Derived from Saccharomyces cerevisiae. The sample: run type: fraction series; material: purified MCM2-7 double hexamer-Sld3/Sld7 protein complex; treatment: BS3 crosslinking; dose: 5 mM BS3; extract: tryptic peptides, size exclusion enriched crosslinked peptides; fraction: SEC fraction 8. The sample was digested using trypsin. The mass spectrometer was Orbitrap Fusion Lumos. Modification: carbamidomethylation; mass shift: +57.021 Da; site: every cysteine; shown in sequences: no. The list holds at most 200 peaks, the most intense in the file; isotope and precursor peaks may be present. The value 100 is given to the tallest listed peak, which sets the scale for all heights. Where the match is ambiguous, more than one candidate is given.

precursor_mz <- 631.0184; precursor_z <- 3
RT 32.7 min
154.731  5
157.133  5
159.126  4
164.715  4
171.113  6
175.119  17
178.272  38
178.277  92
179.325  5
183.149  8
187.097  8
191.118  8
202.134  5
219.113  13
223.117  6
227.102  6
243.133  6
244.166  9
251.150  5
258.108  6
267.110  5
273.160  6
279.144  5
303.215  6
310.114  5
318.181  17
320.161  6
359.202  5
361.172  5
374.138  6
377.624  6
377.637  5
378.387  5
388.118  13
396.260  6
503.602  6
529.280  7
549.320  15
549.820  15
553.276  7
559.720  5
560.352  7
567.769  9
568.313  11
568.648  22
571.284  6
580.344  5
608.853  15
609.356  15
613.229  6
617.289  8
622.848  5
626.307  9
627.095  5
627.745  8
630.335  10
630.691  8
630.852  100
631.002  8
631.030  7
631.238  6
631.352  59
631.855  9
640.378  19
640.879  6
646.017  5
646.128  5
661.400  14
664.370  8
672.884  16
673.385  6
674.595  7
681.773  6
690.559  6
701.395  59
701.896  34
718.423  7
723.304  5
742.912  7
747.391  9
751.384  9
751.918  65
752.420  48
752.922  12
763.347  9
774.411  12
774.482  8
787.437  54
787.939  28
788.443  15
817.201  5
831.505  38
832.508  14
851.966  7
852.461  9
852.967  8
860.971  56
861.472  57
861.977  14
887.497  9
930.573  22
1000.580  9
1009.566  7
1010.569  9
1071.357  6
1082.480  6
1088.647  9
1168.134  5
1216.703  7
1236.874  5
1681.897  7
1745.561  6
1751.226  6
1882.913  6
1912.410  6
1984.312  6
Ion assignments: 303.215: y2, 560.352: y5, 661.400: y6, 774.482: y7, 831.505: y8, 930.573: y9, 1088.647: y11, 580.344: y12++, 1216.703: y13, 608.853: y13++, 672.884: y14++, 701.395: y15++, 751.918: y16++, 787.437: y17++, 860.971: y18++, 171.113: b2, 318.181: b3, 664.370: y14-NH3++, 742.912: y16-H2O++, 851.966: y18-H2O++, 852.461: y18-NH3++, 529.280: b6-H2O, 320.161: internal FAT, 609.356: y13++ 13C, 673.385: y14++ 13C, 701.896: y15++ 13C, 752.420: y16++ 13C, 752.922: y16++ 13C2, 787.939: y17++ 13C, 788.443: y17++ 13C2, 832.508: y8 13C, 852.967: y18-NH3++ 13C, 861.472: y18++ 13C, 861.977: y18++ 13C2
First choice: AVFATGQGASAVGLTASVRK (prob. 0.99)
Explained intensity: 44% | Source protein: DNA replication licensing factor MCM2 (MCM2, P29469) | Species: Saccharomyces cerevisiae | Order not shown by the fragments: A1-V2, S10-A11, A16-V18, R19-K20